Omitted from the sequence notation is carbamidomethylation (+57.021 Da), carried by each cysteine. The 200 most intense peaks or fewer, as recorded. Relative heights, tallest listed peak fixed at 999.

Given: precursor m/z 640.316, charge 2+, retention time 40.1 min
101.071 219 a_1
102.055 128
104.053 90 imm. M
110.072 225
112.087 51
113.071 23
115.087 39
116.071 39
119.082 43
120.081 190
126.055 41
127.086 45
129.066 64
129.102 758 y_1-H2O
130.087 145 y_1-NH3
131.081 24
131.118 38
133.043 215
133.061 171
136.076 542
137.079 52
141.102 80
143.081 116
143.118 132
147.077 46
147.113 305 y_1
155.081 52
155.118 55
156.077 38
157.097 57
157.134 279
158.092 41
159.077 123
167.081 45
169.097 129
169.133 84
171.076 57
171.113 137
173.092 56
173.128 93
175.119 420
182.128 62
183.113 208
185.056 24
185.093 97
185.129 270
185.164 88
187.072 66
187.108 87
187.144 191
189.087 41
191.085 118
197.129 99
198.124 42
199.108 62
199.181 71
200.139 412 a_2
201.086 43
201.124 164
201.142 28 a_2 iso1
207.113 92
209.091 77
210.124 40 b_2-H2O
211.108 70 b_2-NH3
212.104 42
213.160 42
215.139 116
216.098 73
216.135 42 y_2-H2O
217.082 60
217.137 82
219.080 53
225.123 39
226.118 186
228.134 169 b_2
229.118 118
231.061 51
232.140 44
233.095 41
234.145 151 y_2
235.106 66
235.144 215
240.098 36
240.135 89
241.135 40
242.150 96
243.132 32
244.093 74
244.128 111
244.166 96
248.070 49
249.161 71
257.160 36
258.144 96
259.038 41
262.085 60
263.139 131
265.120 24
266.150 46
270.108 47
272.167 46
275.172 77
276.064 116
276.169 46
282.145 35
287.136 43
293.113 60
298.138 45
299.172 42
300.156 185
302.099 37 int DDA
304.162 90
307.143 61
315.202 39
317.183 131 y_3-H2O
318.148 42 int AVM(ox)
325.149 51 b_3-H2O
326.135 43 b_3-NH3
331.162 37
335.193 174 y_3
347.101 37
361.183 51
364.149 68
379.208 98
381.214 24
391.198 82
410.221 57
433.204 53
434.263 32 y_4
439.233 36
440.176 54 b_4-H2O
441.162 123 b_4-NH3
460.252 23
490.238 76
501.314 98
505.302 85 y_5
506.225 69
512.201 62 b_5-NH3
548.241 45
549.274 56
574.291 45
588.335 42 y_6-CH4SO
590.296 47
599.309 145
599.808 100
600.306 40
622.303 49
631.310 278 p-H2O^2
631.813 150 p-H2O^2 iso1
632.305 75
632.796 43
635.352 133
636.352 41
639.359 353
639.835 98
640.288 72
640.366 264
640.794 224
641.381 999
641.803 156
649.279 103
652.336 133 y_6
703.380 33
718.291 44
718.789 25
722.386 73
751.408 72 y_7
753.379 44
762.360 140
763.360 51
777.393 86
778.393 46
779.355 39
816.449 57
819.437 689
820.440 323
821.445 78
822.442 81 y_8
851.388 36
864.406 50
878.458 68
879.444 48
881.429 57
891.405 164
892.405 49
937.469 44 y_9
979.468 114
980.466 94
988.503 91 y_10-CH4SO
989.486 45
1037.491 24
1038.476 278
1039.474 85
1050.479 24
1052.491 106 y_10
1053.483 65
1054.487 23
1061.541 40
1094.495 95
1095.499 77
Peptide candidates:
1) QVDDAVM(ox)AVTSK 99%
Modifications: oxidation on M7
Chemical formula: C52H90N14O21S
Theoretical neutral mass: 1278.6126 Da
Share of listed intensity explained: 21%
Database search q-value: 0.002
Termini: one end was not made by the enzyme

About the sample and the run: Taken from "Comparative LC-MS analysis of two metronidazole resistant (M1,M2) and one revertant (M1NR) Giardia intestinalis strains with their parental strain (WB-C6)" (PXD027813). Sample from Giardia lamblia ATCC 50803. The sample: material: trophozoite cells; medium: TYI-S-33; strain: WB-C6; genotype: parental, metronidazole sensitive. For digestion, trypsin was used. Setup: Q Exactive Plus, HCD.